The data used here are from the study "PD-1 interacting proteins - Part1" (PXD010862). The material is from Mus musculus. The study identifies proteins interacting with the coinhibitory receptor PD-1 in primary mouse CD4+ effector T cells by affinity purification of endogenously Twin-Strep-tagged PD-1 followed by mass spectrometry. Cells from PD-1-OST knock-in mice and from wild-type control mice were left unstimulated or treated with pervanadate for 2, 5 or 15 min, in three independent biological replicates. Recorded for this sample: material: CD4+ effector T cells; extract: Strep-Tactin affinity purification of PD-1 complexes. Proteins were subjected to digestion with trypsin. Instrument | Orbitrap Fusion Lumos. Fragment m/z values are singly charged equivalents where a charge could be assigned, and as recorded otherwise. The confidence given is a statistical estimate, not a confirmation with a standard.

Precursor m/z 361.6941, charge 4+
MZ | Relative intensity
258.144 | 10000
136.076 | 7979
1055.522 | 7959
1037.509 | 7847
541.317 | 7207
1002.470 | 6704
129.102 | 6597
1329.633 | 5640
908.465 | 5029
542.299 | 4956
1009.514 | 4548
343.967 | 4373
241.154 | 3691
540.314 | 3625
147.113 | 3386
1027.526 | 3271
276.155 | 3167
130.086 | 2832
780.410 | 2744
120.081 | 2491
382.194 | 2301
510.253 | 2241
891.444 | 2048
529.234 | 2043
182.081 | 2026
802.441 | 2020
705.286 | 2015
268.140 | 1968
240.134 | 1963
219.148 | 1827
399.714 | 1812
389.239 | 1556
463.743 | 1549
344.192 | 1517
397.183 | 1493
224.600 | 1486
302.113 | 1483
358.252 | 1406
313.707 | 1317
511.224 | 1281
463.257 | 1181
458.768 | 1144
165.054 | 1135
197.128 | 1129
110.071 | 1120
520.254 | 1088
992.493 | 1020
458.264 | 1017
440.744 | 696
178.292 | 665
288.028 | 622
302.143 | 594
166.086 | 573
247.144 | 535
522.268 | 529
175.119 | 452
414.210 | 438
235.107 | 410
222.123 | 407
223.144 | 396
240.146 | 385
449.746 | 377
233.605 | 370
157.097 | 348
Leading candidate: ERENLRQEIEK, 99%
PTMs: none
Precursor mass error: -0.3 ppm
Matched intensity: 44%
Bond coverage: 7 of 10
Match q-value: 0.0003
Protein match: Desmoplakin (Dsp, E9Q557)
Position in protein: 1788-1798
Observed mass: 1442.747 Da
Ion assignments:
y1-H2O 129.10
y1-NH3 130.09
y1 147.11
y2-H2O 258.14
b2-H2O 268.14
y2 276.16
y3 389.24
b3-H2O 397.18
b6^2 399.71
int RQE 414.21
y7^2 458.26
y7^2 13C 458.77
b7^2 463.74
b4-H2O 511.22
b4 529.23
b6-H2O 780.41
y6 802.44
b7-H2O 908.47
a8 1027.53
b8-H2O 1037.51
b8 1055.52